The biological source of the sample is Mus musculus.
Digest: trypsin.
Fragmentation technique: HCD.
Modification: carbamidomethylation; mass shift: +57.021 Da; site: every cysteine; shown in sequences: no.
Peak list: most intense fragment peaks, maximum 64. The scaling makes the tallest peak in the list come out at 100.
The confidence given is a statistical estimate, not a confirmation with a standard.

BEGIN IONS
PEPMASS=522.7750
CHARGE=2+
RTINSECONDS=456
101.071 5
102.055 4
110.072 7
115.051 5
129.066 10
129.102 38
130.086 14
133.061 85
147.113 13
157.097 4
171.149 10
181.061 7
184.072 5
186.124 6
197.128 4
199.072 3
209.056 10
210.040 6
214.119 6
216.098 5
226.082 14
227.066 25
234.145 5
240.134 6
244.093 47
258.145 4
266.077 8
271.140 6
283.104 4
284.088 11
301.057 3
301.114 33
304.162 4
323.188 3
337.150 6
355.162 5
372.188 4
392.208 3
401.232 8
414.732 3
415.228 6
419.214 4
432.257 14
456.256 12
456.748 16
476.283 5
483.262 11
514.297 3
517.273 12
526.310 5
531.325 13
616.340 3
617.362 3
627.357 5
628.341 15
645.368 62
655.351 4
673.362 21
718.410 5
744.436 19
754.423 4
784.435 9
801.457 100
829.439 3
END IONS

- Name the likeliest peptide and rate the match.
  - DQGVNVREK - 99%

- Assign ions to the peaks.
  Q immonium 101.071; E immonium 102.055; y1-H2O 129.102; y1-NH3 130.086; y1 147.113; internal GV 157.097; internal VN-CO 186.124; internal VN 214.119; a2 216.098; b2-H2O 226.082; b2-NH3 227.066; b2 244.093; y2-H2O 258.145; internal GVN 271.140; b3-H2O 283.104; b3-NH3 284.088; b3 301.114; y5++ 323.188; y7++ 401.232; y3-NH3 415.228; y3 432.257; y8-H2O++ 456.256; y8-NH3++ 456.748; y4-NH3 514.297; y4 531.325; y5-H2O 627.357; y5-NH3 628.341; y5 645.368; y6 744.436; y7-NH3 784.435; y7 801.457

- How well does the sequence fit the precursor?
  Theory gives m/z 522.7753; the error is then -0.5 ppm.

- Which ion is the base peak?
  m/z 801.457 = y7; the last 7 residues (GVNVREK), charge 1+.